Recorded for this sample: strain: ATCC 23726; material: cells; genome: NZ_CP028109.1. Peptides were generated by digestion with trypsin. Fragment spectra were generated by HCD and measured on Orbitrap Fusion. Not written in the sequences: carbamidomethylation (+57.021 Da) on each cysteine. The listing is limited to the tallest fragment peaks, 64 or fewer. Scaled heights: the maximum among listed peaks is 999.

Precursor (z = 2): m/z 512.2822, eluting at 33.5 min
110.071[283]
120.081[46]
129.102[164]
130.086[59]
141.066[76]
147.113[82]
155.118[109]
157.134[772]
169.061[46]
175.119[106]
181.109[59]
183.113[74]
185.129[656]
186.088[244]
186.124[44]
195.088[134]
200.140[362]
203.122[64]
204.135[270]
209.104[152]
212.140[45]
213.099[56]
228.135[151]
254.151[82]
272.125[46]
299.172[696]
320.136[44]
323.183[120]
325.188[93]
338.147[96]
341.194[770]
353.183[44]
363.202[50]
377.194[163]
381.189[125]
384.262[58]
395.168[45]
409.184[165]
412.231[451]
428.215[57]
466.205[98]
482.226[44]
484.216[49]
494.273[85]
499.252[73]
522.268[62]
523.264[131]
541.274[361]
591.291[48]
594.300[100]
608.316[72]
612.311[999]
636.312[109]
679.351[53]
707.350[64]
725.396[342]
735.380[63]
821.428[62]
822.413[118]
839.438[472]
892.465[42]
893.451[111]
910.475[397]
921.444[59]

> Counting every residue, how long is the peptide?
Length: 10 residues.

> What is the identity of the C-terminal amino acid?
Lysine (K).

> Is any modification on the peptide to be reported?
No, none.

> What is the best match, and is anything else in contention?
IANLAEAHGK
Match probability: 99%

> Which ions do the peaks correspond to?
147.113 [y1]; 204.135 [y2]; 341.194 [y3]; 412.231 [y4]; 541.274 [y5]; 612.311 [y6]; 725.396 [y7]; 363.202 [y7(2+)]; 839.438 [y8]; 910.475 [y9]; 185.129 [b2]; 299.172 [b3]; 129.102 [y1-18]; 130.086 [y1-17]; 186.124 [y2-18]; 323.183 [y3-18]; 523.264 [y5-18]; 594.300 [y6-18]; 821.428 [y8-18]; 822.413 [y8-17]; 892.465 [y9-18]; 893.451 [y9-17]; 157.134 [a2]; 181.109 [internal-AH-28]; 186.088 [internal-AN]; 195.088 [internal-HG]; 200.140 [internal-NL-28]; 209.104 [internal-AH]; 228.135 [internal-NL]; 272.125 [internal-AEA]; 320.136 [internal-EAH-18]; 338.147 [internal-EAH]; 395.168 [internal-EAHG]; 409.184 [internal-AEAH]; 428.215 [internal-NLAE]; 110.071 [immonium H]

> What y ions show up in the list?
y1, y2, y3, y4, y5, y6, y7, y8 and y9.

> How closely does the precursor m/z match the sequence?
Theoretical m/z = 512.2827, thus error = -1.0 ppm.

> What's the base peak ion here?
The signal at m/z 612.311 corresponds to y6, namely the last 6 residues (AEAHGK), charge 1+.

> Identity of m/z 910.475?
m/z 910.475: y9, the last 9 residues (ANLAEAHGK), charge 1+.